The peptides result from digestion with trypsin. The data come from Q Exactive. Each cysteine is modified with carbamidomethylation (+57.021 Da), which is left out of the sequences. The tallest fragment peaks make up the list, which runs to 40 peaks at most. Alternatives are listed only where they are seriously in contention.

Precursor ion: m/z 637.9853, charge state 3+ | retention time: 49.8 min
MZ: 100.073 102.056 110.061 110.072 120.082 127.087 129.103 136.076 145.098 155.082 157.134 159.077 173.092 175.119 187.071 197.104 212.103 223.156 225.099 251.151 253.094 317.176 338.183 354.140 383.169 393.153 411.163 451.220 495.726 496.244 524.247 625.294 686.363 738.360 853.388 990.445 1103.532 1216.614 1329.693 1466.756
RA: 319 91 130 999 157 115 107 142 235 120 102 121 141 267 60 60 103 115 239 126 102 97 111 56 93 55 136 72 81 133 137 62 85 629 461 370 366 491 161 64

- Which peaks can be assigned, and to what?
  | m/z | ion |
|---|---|
| 102.056 | imm E |
| 110.072 | imm H |
| 120.082 | imm F |
| 145.098 | a2 |
| 155.082 | b2-H2O |
| 159.077 | internal-TG |
| 173.092 | b2 |
| 175.119 | y1 |
| 187.071 | internal-GE |
| 197.104 | internal-SH-CO |
| 212.103 | b3-H2O |
| 223.156 | internal-HI-CO |
| 225.099 | internal-SH |
| 251.151 | internal-HI |
| 253.094 | internal-HD |
| 338.183 | internal-SHI |
| 354.140 | internal-ESH |
| 411.163 | internal-GESH |
| 495.726 | y7^2 |
| 738.360 | y5 |
| 853.388 | y6 |
| 990.445 | y7 |
| 1103.532 | y8 |
| 1216.614 | y9 |
| 1329.693 | y10 |
| 1466.756 | y11 |

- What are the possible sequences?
  ATGESHILLHDTWFER
Confidence in the match: 0.99